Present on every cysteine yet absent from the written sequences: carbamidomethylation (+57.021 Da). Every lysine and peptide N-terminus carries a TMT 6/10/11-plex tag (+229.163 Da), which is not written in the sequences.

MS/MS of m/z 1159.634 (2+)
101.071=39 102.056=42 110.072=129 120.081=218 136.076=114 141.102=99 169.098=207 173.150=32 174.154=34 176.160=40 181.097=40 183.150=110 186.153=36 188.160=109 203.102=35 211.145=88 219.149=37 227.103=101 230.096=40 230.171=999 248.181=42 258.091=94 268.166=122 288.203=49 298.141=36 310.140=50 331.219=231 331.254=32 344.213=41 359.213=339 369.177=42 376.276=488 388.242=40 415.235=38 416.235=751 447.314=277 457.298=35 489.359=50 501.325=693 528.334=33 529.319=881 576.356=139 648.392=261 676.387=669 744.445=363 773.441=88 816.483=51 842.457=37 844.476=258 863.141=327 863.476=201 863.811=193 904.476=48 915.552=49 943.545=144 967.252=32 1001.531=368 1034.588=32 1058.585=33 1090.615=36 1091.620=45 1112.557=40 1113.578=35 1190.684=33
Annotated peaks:
  230.171 tag ion
  529.319 b3
  416.235 b2
  501.325 a3
  676.387 b4
  376.276 y1
  1001.531 y7
  744.445 y5
  359.213 b1
  447.314 y2
  648.392 a4
  844.476 b6
  331.219 a1
  120.081 immonium F
  169.098 internal PA
  943.545 b7
  576.356 y3
  268.166 internal PAV
  141.102 internal PA-CO
  258.091 internal PC
  773.441 b5
  816.483 a6
  915.552 a7
  904.476 y6
  1091.620 b8 M+1
  369.177 internal PAEA
  102.056 immonium E
  230.096 internal PC-CO
  388.242 a2
  1112.557 y8-NH3
  101.071 immonium Q
  415.235 internal GIFP
  1090.615 b8
  298.141 internal PAE
Peptide: EGIFPAVFVQPCPAEAK
Confidence: 99%
Not ruled out: nothing close
Elemental formula: C102[13C]8H170N22[15N]2O28S
Calculated mass: 2317.2546 Da
Explained intensity: 79%
Source protein: SH3 domain-containing protein 19 (Sh3d19, Q91X43)
Residues the ladder does not order: V9-Q10, P13-A14

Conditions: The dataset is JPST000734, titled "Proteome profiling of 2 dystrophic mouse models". The sample material stems from Mus musculus. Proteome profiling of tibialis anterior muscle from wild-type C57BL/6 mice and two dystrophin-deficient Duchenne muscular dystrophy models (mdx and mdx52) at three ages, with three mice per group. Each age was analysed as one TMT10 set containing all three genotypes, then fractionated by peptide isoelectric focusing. The sample: strain: C57BL/6 background; material: tibialis anterior muscle; health: mixed: healthy and Duchenne muscular dystrophy models; time: 16 weeks of age; multiplexed genotypes: wild type, mdx, mdx52 (3 mice each); fraction: IEF fraction 47. The peptides come from proteins digested with trypsin. Data were collected with HCD fragmentation on Q Exactive.